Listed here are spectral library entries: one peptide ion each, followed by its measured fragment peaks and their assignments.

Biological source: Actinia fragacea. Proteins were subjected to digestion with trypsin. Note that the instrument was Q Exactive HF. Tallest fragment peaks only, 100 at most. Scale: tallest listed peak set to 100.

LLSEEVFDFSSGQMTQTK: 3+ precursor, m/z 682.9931
MZ = 120.081; rel_int = 100; ann = immonium F
MZ = 233.164; rel_int = 33
MZ = 1104.573; rel_int = 20
MZ = 199.180; rel_int = 19; ann = a2
MZ = 880.416; rel_int = 16; ann = y8
MZ = 346.123; rel_int = 15; ann = SEE internal
MZ = 793.386; rel_int = 15; ann = y7
MZ = 136.075; rel_int = 14
MZ = 608.303; rel_int = 13; ann = y5
MZ = 967.447; rel_int = 13; ann = y9
MZ = 477.266; rel_int = 10; ann = y4
MZ = 147.112; rel_int = 9; ann = y1
MZ = 263.102; rel_int = 9
MZ = 744.443; rel_int = 9
MZ = 261.158; rel_int = 9
MZ = 104.053; rel_int = 8; ann = immonium M
MZ = 129.102; rel_int = 8; ann = y1-H2O
MZ = 101.071; rel_int = 8; ann = immonium Q
MZ = 201.122; rel_int = 7
MZ = 743.437; rel_int = 7
MZ = 227.174; rel_int = 7; ann = b2
MZ = 235.107; rel_int = 7
MZ = 445.190; rel_int = 7; ann = SEEV internal
MZ = 942.518; rel_int = 7
MZ = 217.081; rel_int = 7
MZ = 102.055; rel_int = 6; ann = immonium E
MZ = 933.450; rel_int = 6; ann = b8
MZ = 635.270; rel_int = 6
MZ = 210.797; rel_int = 6
MZ = 130.086; rel_int = 6; ann = y1-NH3
MZ = 175.118; rel_int = 6
MZ = 995.449; rel_int = 6
MZ = 183.149; rel_int = 5
MZ = 159.091; rel_int = 5
MZ = 110.071; rel_int = 5
MZ = 210.809; rel_int = 5
MZ = 169.133; rel_int = 5
MZ = 173.128; rel_int = 5
MZ = 558.274; rel_int = 5
MZ = 197.127; rel_int = 5
MZ = 215.138; rel_int = 5
MZ = 420.221; rel_int = 4
MZ = 989.547; rel_int = 4
MZ = 248.159; rel_int = 4; ann = y2
MZ = 732.382; rel_int = 4
MZ = 1073.518; rel_int = 4
MZ = 580.305; rel_int = 4
MZ = 229.118; rel_int = 4
MZ = 1229.536; rel_int = 4; ann = y11
MZ = 234.145; rel_int = 4
MZ = 186.087; rel_int = 4
MZ = 1103.571; rel_int = 4
MZ = 471.764; rel_int = 4
MZ = 189.086; rel_int = 4
MZ = 908.488; rel_int = 4
MZ = 845.487; rel_int = 4
MZ = 693.302; rel_int = 4
MZ = 708.365; rel_int = 4
MZ = 1007.508; rel_int = 3
MZ = 187.143; rel_int = 3
MZ = 200.138; rel_int = 3
MZ = 603.314; rel_int = 3
MZ = 671.359; rel_int = 3; ann = b6
MZ = 183.112; rel_int = 3
MZ = 977.533; rel_int = 3
MZ = 459.204; rel_int = 3; ann = LSEE internal
MZ = 143.117; rel_int = 3
MZ = 821.445; rel_int = 3
MZ = 1121.557; rel_int = 3
MZ = 213.160; rel_int = 3
MZ = 244.092; rel_int = 3
MZ = 1068.548; rel_int = 3
MZ = 207.112; rel_int = 3
MZ = 273.118; rel_int = 3; ann = SGQ internal
MZ = 911.457; rel_int = 3
MZ = 245.076; rel_int = 3
MZ = 1376.610; rel_int = 3; ann = y12
MZ = 745.422; rel_int = 3
MZ = 844.452; rel_int = 3
MZ = 243.134; rel_int = 3
MZ = 217.134; rel_int = 3
MZ = 594.882; rel_int = 3
MZ = 272.171; rel_int = 3
MZ = 228.133; rel_int = 3
MZ = 376.185; rel_int = 3
MZ = 776.357; rel_int = 3; ann = y7-NH3
MZ = 182.081; rel_int = 3
MZ = 320.123; rel_int = 3
MZ = 457.460; rel_int = 3
MZ = 697.993; rel_int = 3
MZ = 820.372; rel_int = 3
MZ = 920.453; rel_int = 3
MZ = 205.463; rel_int = 2
MZ = 171.112; rel_int = 2
MZ = 658.387; rel_int = 2
MZ = 145.060; rel_int = 2
MZ = 871.438; rel_int = 2
MZ = 399.188; rel_int = 2
MZ = 240.097; rel_int = 2
MZ = 494.728; rel_int = 2
P(correct): 99%

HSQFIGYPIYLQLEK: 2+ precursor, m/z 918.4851
MZ = 110.071; rel_int = 100; ann = immonium H
MZ = 225.097; rel_int = 76; ann = b2
MZ = 1003.578; rel_int = 60; ann = y8
MZ = 833.391; rel_int = 47; ann = b7
MZ = 1223.663; rel_int = 42; ann = y10
MZ = 500.225; rel_int = 38; ann = b4
MZ = 136.075; rel_int = 31; ann = immonium Y
MZ = 613.307; rel_int = 29; ann = b5
MZ = 305.134; rel_int = 28
MZ = 1043.528; rel_int = 26; ann = b9
MZ = 909.980; rel_int = 24; ann = precursor-NH3 2+
MZ = 630.380; rel_int = 23; ann = y5
MZ = 517.296; rel_int = 23; ann = y4
MZ = 147.112; rel_int = 22; ann = y1
MZ = 353.156; rel_int = 22; ann = b3
MZ = 793.442; rel_int = 22; ann = y6
MZ = 389.238; rel_int = 21; ann = y3
MZ = 1336.749; rel_int = 18; ann = y11
MZ = 258.144; rel_int = 18; ann = y2-H2O
MZ = 276.155; rel_int = 17; ann = y2
MZ = 585.310; rel_int = 17; ann = a5
MZ = 909.479; rel_int = 16; ann = precursor-H2O 2+
MZ = 129.102; rel_int = 15; ann = y1-H2O
MZ = 1483.814; rel_int = 15; ann = y12
MZ = 615.348; rel_int = 15; ann = PIYLQ internal
MZ = 216.097; rel_int = 15; ann = SQ internal
MZ = 1206.587; rel_int = 14; ann = b10
MZ = 815.379; rel_int = 14; ann = b7-H2O
MZ = 805.397; rel_int = 13; ann = a7
MZ = 242.149; rel_int = 12; ann = LQ internal
MZ = 1699.909; rel_int = 12; ann = y14 M+1
MZ = 335.145; rel_int = 12; ann = b3-H2O
MZ = 1319.676; rel_int = 12; ann = b11
MZ = 670.327; rel_int = 12; ann = b6
MZ = 363.165; rel_int = 12; ann = SQF internal
MZ = 787.411; rel_int = 11
MZ = 472.228; rel_int = 11; ann = a4
MZ = 130.086; rel_int = 11; ann = y1-NH3
MZ = 197.103; rel_int = 11; ann = a2
MZ = 374.206; rel_int = 11; ann = YPI internal
MZ = 1612.877; rel_int = 11; ann = y13 M+1
MZ = 500.271; rel_int = 10; ann = y4-NH3
MZ = 487.289; rel_int = 9; ann = PIYL internal
MZ = 465.726; rel_int = 9; ann = b8 2+
MZ = 101.071; rel_int = 9; ann = immonium Q
MZ = 1611.872; rel_int = 9; ann = y13
MZ = 405.211; rel_int = 9; ann = YLQ internal
MZ = 1166.644; rel_int = 9; ann = y9
MZ = 1448.737; rel_int = 9; ann = b12 M+1
MZ = 595.295; rel_int = 9; ann = b5-H2O
MZ = 1129.534; rel_int = 8
MZ = 120.081; rel_int = 8; ann = immonium F
MZ = 522.267; rel_int = 8; ann = b9 2+
MZ = 499.285; rel_int = 8; ann = y4-H2O
MZ = 603.799; rel_int = 8; ann = b10 2+
MZ = 277.154; rel_int = 8; ann = IY internal
MZ = 728.431; rel_int = 8; ann = PIYLQL internal
MZ = 1698.905; rel_int = 7; ann = y14
MZ = 1594.845; rel_int = 7; ann = y13-NH3
MZ = 207.087; rel_int = 7; ann = b2-H2O
MZ = 857.471; rel_int = 7
MZ = 1447.735; rel_int = 7; ann = b12
MZ = 179.092; rel_int = 6
MZ = 482.212; rel_int = 6; ann = b4-H2O
MZ = 183.149; rel_int = 6; ann = PI-CO internal
MZ = 317.135; rel_int = 6
MZ = 211.143; rel_int = 6; ann = PI internal
MZ = 707.375; rel_int = 6
MZ = 526.212; rel_int = 6
MZ = 249.160; rel_int = 6; ann = IY-CO internal
MZ = 243.133; rel_int = 5; ann = LE internal
MZ = 901.464; rel_int = 5
MZ = 240.134; rel_int = 5
MZ = 180.076; rel_int = 5
MZ = 417.199; rel_int = 4; ann = b7 2+
MZ = 1178.603; rel_int = 4; ann = a10
MZ = 652.319; rel_int = 4; ann = b6-H2O
MZ = 1189.582; rel_int = 4
MZ = 1301.667; rel_int = 4; ann = b11-H2O
MZ = 930.450; rel_int = 4; ann = b8
MZ = 138.066; rel_int = 4
MZ = 1015.537; rel_int = 4; ann = a9
MZ = 948.512; rel_int = 4
MZ = 1128.534; rel_int = 4
MZ = 594.289; rel_int = 4
MZ = 1025.518; rel_int = 4; ann = b9-H2O
MZ = 720.310; rel_int = 4
MZ = 195.087; rel_int = 4
MZ = 371.191; rel_int = 4; ann = QLE internal
MZ = 1208.613; rel_int = 4
MZ = 1065.527; rel_int = 3
MZ = 294.181; rel_int = 3
MZ = 411.198; rel_int = 3
MZ = 911.438; rel_int = 3
MZ = 743.352; rel_int = 3
MZ = 276.135; rel_int = 3; ann = QF internal
MZ = 986.562; rel_int = 3
MZ = 567.304; rel_int = 3
MZ = 504.317; rel_int = 3
MZ = 979.511; rel_int = 3
P(correct): 99%